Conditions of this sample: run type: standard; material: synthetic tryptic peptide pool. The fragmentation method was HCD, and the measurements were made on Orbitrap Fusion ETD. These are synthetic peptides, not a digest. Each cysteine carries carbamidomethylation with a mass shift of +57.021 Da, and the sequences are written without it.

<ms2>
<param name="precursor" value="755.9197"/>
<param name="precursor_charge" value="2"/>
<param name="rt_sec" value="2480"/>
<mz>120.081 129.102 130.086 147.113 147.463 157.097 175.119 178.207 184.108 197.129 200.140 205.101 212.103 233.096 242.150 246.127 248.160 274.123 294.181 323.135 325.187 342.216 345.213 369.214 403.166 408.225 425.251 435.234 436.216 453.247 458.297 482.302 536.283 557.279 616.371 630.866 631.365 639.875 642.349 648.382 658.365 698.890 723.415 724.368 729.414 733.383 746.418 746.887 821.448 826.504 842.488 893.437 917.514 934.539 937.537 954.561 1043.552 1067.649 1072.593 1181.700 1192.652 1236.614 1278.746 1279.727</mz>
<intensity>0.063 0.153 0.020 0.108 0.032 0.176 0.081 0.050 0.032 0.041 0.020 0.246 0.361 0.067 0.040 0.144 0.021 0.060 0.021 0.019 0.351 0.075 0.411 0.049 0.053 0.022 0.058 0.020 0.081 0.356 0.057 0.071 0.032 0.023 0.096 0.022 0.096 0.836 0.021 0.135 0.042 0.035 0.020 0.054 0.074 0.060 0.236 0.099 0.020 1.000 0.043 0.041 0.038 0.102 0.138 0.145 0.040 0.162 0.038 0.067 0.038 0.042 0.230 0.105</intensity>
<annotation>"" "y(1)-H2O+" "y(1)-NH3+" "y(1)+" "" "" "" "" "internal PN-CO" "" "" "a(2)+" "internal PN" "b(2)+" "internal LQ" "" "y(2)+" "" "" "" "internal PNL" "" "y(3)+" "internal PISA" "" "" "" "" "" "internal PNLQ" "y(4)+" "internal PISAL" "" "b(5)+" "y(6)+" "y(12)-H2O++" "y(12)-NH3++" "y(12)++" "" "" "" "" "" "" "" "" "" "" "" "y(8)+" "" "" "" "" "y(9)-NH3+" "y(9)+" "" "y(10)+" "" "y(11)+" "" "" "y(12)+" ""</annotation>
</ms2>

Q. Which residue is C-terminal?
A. Lysine (K).

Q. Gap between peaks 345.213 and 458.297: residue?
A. The residue mass of leucine or isoleucine (L/I) is 113.084, which matches the gap of 113.084.

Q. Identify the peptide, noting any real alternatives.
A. TMPNLQPISALPTK (0.99)